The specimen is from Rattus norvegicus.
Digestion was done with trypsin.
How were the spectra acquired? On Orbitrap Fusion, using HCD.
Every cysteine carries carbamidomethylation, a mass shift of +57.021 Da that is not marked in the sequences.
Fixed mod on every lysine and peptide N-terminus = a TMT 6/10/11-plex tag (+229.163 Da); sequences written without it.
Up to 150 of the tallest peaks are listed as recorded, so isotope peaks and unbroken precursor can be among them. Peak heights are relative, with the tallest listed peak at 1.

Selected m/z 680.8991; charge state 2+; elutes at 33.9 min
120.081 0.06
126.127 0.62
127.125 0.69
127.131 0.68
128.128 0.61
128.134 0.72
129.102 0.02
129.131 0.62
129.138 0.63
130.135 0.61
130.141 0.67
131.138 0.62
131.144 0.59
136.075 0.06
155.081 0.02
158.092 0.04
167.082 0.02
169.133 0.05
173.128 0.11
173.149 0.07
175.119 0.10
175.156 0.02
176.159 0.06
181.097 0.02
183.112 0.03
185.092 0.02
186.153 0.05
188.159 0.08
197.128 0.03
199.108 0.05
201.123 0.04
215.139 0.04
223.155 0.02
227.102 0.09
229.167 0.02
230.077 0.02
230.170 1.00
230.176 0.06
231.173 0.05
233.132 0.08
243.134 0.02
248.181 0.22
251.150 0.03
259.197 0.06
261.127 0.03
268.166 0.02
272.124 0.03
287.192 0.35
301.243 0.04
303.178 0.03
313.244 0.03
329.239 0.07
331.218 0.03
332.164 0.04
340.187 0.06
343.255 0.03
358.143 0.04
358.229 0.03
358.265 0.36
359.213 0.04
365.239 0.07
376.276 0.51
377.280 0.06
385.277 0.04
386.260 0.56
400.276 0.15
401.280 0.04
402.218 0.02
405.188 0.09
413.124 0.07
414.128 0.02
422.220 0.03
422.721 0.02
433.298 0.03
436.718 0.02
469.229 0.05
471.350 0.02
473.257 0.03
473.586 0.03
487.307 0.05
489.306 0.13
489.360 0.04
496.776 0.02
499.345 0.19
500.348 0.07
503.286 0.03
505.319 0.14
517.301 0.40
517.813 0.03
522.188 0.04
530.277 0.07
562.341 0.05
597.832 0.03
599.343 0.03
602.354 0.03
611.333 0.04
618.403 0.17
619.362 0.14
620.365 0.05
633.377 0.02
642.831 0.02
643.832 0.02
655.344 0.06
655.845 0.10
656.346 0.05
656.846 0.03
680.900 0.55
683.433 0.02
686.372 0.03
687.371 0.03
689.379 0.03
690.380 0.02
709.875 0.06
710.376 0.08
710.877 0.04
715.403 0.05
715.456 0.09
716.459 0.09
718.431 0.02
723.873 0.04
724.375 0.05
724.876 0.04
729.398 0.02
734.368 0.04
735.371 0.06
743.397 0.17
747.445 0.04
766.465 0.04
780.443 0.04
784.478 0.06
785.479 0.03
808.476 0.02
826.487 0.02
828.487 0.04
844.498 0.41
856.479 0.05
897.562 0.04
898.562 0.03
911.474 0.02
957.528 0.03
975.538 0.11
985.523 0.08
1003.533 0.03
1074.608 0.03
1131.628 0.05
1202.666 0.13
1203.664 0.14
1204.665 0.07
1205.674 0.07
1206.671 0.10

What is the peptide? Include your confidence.
GVMPELEK
Certainty: 99%

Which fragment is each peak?
126.127  reporter ion
127.125  reporter ion
127.131  reporter ion
128.128  reporter ion
128.134  reporter ion
129.131  reporter ion
129.138  reporter ion
130.135  reporter ion
130.141  reporter ion
131.138  reporter ion
131.144  reporter ion
230.170  intact tag
231.173  intact tag M+1
259.197  a1
287.192  b1
340.187  internal-PEL
358.143  internal-MPE
358.265  a2
376.276  y1
377.280  y1 M+1
386.260  b2
469.229  internal-PELE
487.307  y2-H2O
489.306  a3
505.319  y2
517.301  b3
618.403  y3
680.900  prec++
715.403  a5
743.397  b5
747.445  y4
826.487  y5-H2O
828.487  a6
844.498  y5
856.479  b6
957.528  y6-H2O
975.538  y6
985.523  b7
1074.608  y7

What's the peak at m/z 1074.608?
m/z 1074.608 corresponds to y7, i.e. the last 7 residues (VMPELEK), charge 1+.